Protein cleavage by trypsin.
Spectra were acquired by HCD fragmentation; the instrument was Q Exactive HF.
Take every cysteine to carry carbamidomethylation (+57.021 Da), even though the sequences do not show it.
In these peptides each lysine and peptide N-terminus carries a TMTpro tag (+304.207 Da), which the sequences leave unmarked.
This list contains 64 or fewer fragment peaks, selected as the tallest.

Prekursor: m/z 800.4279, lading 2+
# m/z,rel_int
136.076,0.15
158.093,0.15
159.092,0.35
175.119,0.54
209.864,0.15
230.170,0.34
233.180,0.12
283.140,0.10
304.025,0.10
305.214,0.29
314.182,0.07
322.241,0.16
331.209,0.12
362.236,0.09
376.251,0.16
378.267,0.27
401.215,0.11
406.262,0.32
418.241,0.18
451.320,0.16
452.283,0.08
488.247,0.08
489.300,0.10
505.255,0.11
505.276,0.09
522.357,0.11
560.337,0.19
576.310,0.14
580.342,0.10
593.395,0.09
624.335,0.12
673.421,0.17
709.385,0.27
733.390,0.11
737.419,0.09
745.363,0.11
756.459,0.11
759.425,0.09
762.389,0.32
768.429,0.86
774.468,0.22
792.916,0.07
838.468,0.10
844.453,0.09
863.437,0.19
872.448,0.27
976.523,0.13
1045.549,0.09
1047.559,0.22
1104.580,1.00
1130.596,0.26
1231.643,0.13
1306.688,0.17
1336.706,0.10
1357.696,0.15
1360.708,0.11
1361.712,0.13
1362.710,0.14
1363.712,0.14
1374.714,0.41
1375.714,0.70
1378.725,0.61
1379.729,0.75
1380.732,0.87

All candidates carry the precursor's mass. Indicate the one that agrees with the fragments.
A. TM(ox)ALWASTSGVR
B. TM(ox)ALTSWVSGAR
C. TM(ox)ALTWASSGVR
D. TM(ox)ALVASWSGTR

TM(ox)ALTWASSGVR, labeled C.

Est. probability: 99%
Marked peaks:
158.093 y1-NH3
159.092 W immonium
175.119 y1
305.214 whole tag
314.182 y3-NH3
331.209 y3
378.267 a1
401.215 y4-NH3
406.262 b1
418.241 y4
488.247 y5-NH3
489.300 b2-CH4SO
505.276 y5
560.337 b3-CH4SO
576.310 y6
624.335 b3
673.421 b4-CH4SO
737.419 b4
745.363 y7-NH3
762.389 y7
768.429 prec-CH4SO++
774.468 b5-CH4SO
838.468 b5
863.437 y8
976.523 y9
1047.559 y10
1130.596 y11-CH4SO